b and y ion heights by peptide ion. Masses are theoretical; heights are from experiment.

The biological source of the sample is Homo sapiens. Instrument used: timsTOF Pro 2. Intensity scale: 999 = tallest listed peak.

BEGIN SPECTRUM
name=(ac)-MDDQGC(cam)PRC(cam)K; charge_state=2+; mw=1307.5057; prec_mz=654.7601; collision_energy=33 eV
m/z | abundance | ion
589.192 | 999 | b5
560.297 | 844 | y4
307.143 | 837 | y2
1020.435 | 837 | y8
720.328 | 776 | y5
777.349 | 614 | y6
1002.377 | 513 | b8
404.112 | 500 | b3
532.171 | 479 | b4
905.408 | 452 | y7
1162.407 | 412 | b9
1135.462 | 290 | y9
289.085 | 67 | b2
END SPECTRUM

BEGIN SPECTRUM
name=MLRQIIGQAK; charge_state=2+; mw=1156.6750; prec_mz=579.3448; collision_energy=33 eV
m/z | abundance | ion
812.481 | 999 | b7
755.460 | 907 | b6
940.540 | 810 | b8
516.314 | 751 | y5
529.292 | 535 | b4
629.398 | 519 | y6
401.233 | 497 | b3
913.558 | 421 | y8
757.457 | 373 | y7
1011.577 | 373 | b9
403.230 | 324 | y4
642.376 | 221 | b5
END SPECTRUM

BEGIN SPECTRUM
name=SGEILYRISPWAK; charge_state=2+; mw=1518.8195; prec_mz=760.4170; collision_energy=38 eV
m/z | abundance | ion
501.282 | 999 | y4
1019.552 | 870 | b9
1373.721 | 836 | b12
932.520 | 715 | b8
1020.562 | 663 | y8
1302.684 | 586 | b11
387.187 | 560 | b4
404.229 | 551 | y3
857.499 | 542 | y7
819.436 | 508 | b7
1133.647 | 388 | y9
END SPECTRUM

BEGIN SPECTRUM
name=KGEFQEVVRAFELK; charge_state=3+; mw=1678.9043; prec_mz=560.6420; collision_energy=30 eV
m/z | abundance | ion
710.865 | 999 | b12²⁺
315.166 | 365 | b3
683.380 | 352 | y11²⁺
431.761 | 317 | y7²⁺
776.412 | 291 | y13²⁺
646.343 | 274 | b11²⁺
260.197 | 272 | y2
537.291 | 242 | b9²⁺
607.345 | 240 | y5
862.515 | 218 | y7
545.816 | 211 | y9²⁺
767.407 | 203 | b13²⁺
961.583 | 192 | y8
481.295 | 179 | y8²⁺
590.293 | 145 | b5
917.473 | 101 | b8
763.446 | 95 | y6
1090.625 | 91 | y9
719.336 | 65 | b6
END SPECTRUM

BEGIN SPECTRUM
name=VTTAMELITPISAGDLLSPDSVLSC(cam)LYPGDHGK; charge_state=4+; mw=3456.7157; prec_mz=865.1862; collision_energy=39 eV
m/z | abundance | ion
504.249 | 999 | b5
1037.001 | 990 | y19²⁺
716.848 | 946 | y13²⁺
822.888 | 902 | y15²⁺
633.291 | 866 | b6
859.459 | 831 | b8
960.507 | 804 | b9
886.442 | 734 | y8
1300.139 | 716 | y25²⁺
610.294 | 707 | y6
1144.547 | 690 | y22²⁺
922.946 | 628 | y17²⁺
1249.615 | 619 | y24²⁺
1046.472 | 610 | y9
866.404 | 592 | y16²⁺
1500.761 | 548 | b15
1065.512 | 530 | y20²⁺
1432.689 | 380 | y13
773.358 | 362 | y7
1057.560 | 318 | b10
746.375 | 141 | b7
1246.589 | 106 | y11
END SPECTRUM

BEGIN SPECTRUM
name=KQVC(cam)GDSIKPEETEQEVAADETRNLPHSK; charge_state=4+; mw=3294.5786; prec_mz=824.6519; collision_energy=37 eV
m/z | abundance | ion
541.291 | 999 | y9²⁺
719.376 | 744 | y13²⁺
801.377 | 648 | b14²⁺
1014.981 | 613 | b18²⁺
1092.014 | 572 | y19²⁺
1108.013 | 572 | b20²⁺
1196.602 | 455 | y10
1140.541 | 441 | y20²⁺
929.928 | 434 | b16²⁺
1016.519 | 434 | b9
912.448 | 365 | y16²⁺
888.424 | 344 | b8
END SPECTRUM

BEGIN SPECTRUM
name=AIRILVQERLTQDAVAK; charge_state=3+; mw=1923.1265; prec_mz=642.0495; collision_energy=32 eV
m/z | abundance | ion
853.999 | 999 | b15²⁺
768.946 | 532 | b13²⁺
889.518 | 507 | b16²⁺
732.389 | 447 | y7
804.465 | 432 | b14²⁺
540.338 | 412 | b9²⁺
388.255 | 409 | y4
679.375 | 341 | y12²⁺
423.240 | 335 | y8²⁺
366.698 | 303 | y7²⁺
503.282 | 303 | y5
711.433 | 280 | b12²⁺
845.473 | 269 | y8
631.341 | 235 | y6
218.150 | 218 | y2
501.291 | 198 | y9²⁺
341.230 | 189 | b3
923.567 | 163 | b8
567.398 | 137 | b5
666.466 | 117 | b6
792.459 | 109 | y14²⁺
END SPECTRUM

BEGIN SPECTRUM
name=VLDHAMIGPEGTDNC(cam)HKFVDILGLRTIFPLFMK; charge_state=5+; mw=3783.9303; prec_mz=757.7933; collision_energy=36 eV
m/z | abundance | ion
718.428 | 999 | y12²⁺
419.218 | 787 | b8²⁺
278.153 | 738 | y2
667.323 | 664 | b6
1019.600 | 596 | y17²⁺
661.886 | 591 | y11²⁺
611.300 | 556 | b12²⁺
425.222 | 541 | y3
780.407 | 477 | b7
467.744 | 468 | b9²⁺
774.970 | 453 | y13²⁺
465.246 | 438 | b4
837.429 | 423 | b8
635.359 | 404 | y5
782.427 | 404 | y6
1088.129 | 404 | y18²⁺
955.552 | 364 | y16²⁺
538.306 | 350 | y4
1168.145 | 325 | y19²⁺
536.283 | 276 | b5
1061.496 | 236 | b19²⁺
1063.524 | 202 | b10
END SPECTRUM

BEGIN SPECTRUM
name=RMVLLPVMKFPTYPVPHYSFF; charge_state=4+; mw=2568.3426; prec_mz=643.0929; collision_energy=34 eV
m/z | abundance | ion
387.217 | 999 | b3
608.359 | 954 | b10²⁺
940.547 | 826 | b8
788.941 | 763 | b13²⁺
700.309 | 690 | y5
1354.647 | 681 | y11
993.483 | 581 | y8
613.385 | 536 | b5
797.362 | 527 | y6
500.301 | 218 | b4
563.250 | 200 | y4
809.507 | 191 | b7
END SPECTRUM

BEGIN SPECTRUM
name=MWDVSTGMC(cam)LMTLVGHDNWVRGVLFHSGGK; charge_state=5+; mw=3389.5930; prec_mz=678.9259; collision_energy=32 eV
m/z | abundance | ion
1040.048 | 999 | y19²⁺
786.408 | 811 | y14²⁺
433.154 | 758 | b3
529.299 | 736 | y10²⁺
1105.568 | 677 | y20²⁺
728.894 | 591 | y13²⁺
989.524 | 575 | y18²⁺
1242.125 | 542 | y22²⁺
348.188 | 483 | y4
485.247 | 473 | y5
883.448 | 451 | y16²⁺
745.399 | 424 | y7
1162.110 | 424 | y21²⁺
318.127 | 419 | b2
777.324 | 414 | b7
1068.395 | 387 | b9
932.982 | 349 | y17²⁺
532.222 | 338 | b4
854.937 | 290 | y15²⁺
901.489 | 258 | y9
908.364 | 247 | b8
632.315 | 161 | y6
967.917 | 48 | b17²⁺
END SPECTRUM